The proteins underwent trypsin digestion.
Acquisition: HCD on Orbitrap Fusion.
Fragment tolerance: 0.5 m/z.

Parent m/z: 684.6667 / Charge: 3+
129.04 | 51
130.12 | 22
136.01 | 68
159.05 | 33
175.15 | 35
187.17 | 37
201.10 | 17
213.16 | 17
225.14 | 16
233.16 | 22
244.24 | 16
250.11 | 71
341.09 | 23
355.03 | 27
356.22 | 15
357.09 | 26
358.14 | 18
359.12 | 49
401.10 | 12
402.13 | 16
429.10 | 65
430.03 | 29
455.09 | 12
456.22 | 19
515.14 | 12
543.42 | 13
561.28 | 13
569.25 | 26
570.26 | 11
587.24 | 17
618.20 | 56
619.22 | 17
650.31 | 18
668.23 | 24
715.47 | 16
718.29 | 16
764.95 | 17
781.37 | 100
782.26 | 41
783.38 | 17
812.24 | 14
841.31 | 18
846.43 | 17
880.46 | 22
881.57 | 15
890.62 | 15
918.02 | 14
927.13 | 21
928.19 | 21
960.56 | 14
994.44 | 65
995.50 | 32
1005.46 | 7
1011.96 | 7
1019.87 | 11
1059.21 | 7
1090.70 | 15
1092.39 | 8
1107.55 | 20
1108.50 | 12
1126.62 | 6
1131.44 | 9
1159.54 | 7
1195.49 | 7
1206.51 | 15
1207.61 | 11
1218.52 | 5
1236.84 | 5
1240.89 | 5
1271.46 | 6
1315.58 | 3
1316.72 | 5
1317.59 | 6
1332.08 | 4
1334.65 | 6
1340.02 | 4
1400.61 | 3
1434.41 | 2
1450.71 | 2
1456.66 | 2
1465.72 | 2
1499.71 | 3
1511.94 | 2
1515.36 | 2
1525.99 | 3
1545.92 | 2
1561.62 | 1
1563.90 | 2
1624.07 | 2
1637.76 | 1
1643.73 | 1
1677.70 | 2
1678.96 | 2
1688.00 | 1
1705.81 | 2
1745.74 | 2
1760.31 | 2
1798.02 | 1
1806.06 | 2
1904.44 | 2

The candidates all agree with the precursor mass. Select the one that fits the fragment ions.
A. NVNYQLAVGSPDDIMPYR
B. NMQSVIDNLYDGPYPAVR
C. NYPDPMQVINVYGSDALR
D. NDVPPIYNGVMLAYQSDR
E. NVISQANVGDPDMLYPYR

Option C: NYPDPMQVINVYGSDALR. Ion types: b and y; matched: 5 for A, 2 for B, 18 for C, 4 for D and 2 for E.

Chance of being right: 0.99
Matched peaks:
136.01,immonium Y
175.15,y1
250.11,a2
357.09,b3-H2O
359.12,y3
456.22,y4-H2O
561.28,y5
569.25,b5-H2O
570.26,b5-H2O isotope
587.24,b5
618.20,y6
619.22,y6 isotope
668.23,y12^2
718.29,b6
781.37,y7
782.26,y7 isotope
846.43,b7
880.46,y8
881.57,y8 isotope
960.56,y17-H2O^2
994.44,y9
995.50,y9 isotope
1107.55,y10
1108.50,y10 isotope
1206.51,y11
1207.61,y11 isotope
1271.46,b11
1316.72,y12-H2O
1317.59,y12-NH3
1334.65,y12
1465.72,y13
1677.70,y15